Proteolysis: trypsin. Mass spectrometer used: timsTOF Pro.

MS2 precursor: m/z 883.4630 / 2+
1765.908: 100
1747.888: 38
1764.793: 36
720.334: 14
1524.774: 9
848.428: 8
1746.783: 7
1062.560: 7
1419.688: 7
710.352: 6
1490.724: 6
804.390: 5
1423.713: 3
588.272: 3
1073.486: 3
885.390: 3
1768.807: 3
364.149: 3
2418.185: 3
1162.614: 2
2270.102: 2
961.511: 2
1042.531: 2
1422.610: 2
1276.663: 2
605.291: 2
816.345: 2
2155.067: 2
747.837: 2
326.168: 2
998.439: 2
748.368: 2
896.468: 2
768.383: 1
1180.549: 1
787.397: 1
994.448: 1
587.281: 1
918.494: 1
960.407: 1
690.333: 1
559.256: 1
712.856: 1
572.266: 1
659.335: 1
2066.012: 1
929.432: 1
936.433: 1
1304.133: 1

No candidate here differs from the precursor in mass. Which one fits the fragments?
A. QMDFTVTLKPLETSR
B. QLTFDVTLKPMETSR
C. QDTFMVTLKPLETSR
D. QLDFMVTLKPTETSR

The answer is B, QLTFDVTLKPMETSR. Counting the matched b and y ions gives 1 for A, 9 for B, 1 for C and 2 for D.

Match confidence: confident, 99%
Assigned peaks: 720.334 (y_6+), 848.428 (y_7+), 961.511 (y_8+), 1062.560 (y_9+), 1276.663 (y_11+), 1423.713 (y_12+), 1524.774 (y_13+), 605.291 (b_5+), 918.494 (b_8+), 326.168 (b_3-NH3+), 587.281 (b_5-H2O+), 588.272 (b_5-NH3+), 787.397 (b_7-H2O+), 1765.908 (parent+)